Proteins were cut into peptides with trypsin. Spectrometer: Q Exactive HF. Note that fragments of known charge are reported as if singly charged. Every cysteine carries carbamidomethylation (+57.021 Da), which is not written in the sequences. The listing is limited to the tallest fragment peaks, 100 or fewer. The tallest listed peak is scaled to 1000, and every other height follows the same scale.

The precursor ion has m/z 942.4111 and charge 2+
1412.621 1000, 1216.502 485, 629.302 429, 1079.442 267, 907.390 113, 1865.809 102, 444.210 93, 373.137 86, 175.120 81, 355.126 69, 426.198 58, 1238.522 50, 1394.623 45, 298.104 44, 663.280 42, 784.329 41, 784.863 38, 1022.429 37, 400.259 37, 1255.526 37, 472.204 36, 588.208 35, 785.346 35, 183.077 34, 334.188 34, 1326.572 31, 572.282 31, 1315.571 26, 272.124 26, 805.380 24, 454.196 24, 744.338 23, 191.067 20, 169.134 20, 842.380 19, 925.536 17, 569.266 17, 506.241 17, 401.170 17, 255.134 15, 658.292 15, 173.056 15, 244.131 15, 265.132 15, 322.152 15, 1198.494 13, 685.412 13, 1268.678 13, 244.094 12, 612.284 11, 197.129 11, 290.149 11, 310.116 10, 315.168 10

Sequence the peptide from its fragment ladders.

The precursor ion at m/z 942.4111 carries charge 2+, so its neutral mass is 1882.808 Da.

For the y series, read from the C-terminus and start from water plus a proton (19.018):
y1 175.120: +156.102 = R
y2 290.149: +115.029 = D
y ion 572.282: +282.133 = an open gap
y ion 629.302: +57.020 = G
y ion 744.338: +115.036 = D
y ion 907.390: +163.052 = Y
y ion 1022.429: +115.039 = D
y ion 1079.442: +57.013 = G
y ion 1216.502: +137.060 = H
y ion 1315.571: +99.069 = V
y ion 1412.621: +97.050 = P
Between the last y ion and the whole peptide (MH+): 471.19 = an open gap

b ions, from the N-terminus, starting at a proton (1.007):
b ion 373.137: +372.130 = an open gap
b ion 472.204: +99.067 = V
b ion 569.266: +97.062 = P
b ion 805.380: +236.114 = possibly H + V
b ion 1255.526: +450.146 = an open gap

Combined: [gap 372.130]VPVHGDYDG[gap 282.133]DR. These steps give only the mass of each gap.

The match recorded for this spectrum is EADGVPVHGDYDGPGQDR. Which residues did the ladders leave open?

372.130 = EADG (calculated 372.128)
282.133 = PGQ (calculated 282.133)
Its calculated mass is 1882.808 Da, and the precursor gives 1882.808.

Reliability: high, 99%
Matched peaks:
ion	m/z
internal-VP-CO	169.134
internal-DG	173.056
y1	175.120
b2-H2O	183.077
internal-VP	197.129
internal-QD	244.094
internal-DGV	272.124
y2	290.149
b3-H2O	298.104
internal-HGD	310.116
internal-PVH	334.188
b4-H2O	355.126
b4	373.137
a5	444.210
b5-H2O	454.196
b5	472.204
internal-PVHGD	506.241
b6	569.266
y5	572.282
y6-NH3	612.284
y6	629.302
y12++	658.292
y7	744.338
y15++	784.863
b8	805.380
y16++	842.380
y8	907.390
y9	1022.429
y10	1079.442
y11-H2O	1198.494
y11	1216.502
b12	1255.526
y12	1315.571
y13-H2O	1394.623
y13	1412.621